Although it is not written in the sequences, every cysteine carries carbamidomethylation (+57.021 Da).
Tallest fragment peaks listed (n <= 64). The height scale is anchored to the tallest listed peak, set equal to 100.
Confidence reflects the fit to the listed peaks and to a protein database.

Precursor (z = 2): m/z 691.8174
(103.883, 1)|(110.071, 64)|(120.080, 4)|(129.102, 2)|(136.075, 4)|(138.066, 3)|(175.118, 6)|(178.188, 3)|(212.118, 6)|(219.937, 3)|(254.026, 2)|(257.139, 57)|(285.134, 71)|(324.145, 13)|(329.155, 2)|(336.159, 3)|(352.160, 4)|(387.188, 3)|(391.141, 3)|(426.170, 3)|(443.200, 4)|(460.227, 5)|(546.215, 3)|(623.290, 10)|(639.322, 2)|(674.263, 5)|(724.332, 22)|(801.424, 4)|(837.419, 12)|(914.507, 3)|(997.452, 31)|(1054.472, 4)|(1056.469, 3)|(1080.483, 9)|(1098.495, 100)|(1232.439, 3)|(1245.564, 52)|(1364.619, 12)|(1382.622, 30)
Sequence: HFTCLTYNNGR (confidence 99%)
Mods: only the fixed ones
Chemical formula: C59H87N19O18S
Calculated monoisotopic mass: 1381.6197 Da
Backbone bonds with an ion: 8 of 10
Observed mass: 1381.620 Da
Order taken from the database: N8-G10
Peak annotations: 1098.50 y9; 285.13 b2; 110.07 imm H; 257.14 a2; 1245.56 y10; 997.45 y8; 1382.62 p; 724.33 y6; 837.42 y7; 623.29 y5; 1080.48 y9-H2O; 175.12 y1; 460.23 y4; 136.08 imm Y; 443.20 y4-NH3; 120.08 imm F; 546.22 b4; 329.16 y3-NH3

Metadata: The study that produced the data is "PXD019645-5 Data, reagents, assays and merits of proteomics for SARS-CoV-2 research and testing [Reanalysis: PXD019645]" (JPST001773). Protein digestion was performed with trypsin. The measurements were made on Orbitrap Fusion Lumos.